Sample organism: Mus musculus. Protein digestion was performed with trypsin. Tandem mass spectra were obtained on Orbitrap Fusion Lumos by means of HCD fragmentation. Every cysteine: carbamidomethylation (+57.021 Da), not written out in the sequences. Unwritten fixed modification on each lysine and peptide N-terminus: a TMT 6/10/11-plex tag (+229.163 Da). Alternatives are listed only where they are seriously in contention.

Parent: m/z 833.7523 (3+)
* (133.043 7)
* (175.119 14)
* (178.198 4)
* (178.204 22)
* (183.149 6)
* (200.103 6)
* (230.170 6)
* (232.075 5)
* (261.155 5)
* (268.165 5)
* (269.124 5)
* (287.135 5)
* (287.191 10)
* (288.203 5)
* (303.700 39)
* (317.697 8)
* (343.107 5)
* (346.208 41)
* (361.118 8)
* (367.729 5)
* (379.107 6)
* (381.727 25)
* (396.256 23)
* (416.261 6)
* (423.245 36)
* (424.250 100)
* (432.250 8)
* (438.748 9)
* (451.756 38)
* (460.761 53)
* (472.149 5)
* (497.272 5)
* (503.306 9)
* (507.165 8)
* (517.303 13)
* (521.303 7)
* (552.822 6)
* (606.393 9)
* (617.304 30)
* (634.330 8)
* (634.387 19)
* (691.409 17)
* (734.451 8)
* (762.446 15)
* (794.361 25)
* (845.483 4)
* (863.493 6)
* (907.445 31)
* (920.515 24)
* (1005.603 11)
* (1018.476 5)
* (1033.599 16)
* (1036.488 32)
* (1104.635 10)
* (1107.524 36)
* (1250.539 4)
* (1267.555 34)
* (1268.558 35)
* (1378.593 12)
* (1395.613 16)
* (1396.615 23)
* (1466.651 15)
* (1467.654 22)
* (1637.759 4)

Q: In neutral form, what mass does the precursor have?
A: 2498.235 Da, i.e. (m/z − 1.00728) × 3.

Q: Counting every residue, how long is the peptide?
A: Peptide length = 20 residues.

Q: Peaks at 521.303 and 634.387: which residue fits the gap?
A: The observed gap, 113.084, agrees with the residue mass of leucine or isoleucine (L/I), 113.084.

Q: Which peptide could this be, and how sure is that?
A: GHPLGATGLAQCAELCW[Dioxidation]QLR
P(correct): 90%

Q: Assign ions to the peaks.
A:
imm C(cam)	133.043
y1	175.119
internal AQ	200.103
whole tag	230.170
internal CA	232.075
b3++	261.155
internal PLG	268.165
internal GATG	287.135
b1	287.191
y2	288.203
b4++	317.697
internal CAE-H2O	343.107
b5++	346.208
internal CAE	361.118
internal CW[Dioxidation]	379.107
b6++	381.727
a2	396.256
y3	416.261
b7-H2O++	423.245
b2	424.250
b7++	432.250
b8-H2O++	451.756
b8++	460.761
internal PLGATG	497.272
internal CW[Dioxidation]Q	507.165
b9++	517.303
b3	521.303
b10++	552.822
a4	606.393
y4-NH3	617.304
y4	634.330
b4	634.387
b5	691.409
a6	734.451
b6	762.446
y5	794.361
b7-H2O	845.483
b7	863.493
y6	907.445
b8	920.515
a9	1005.603
y7-H2O	1018.476
b9	1033.599
y7	1036.488
b10	1104.635
y8	1107.524
y9-NH3	1250.539
y9	1267.555
y9 13C	1268.558
y10-NH3	1378.593
y10	1395.613
y10 13C	1396.615
y11	1466.651
y11 13C	1467.654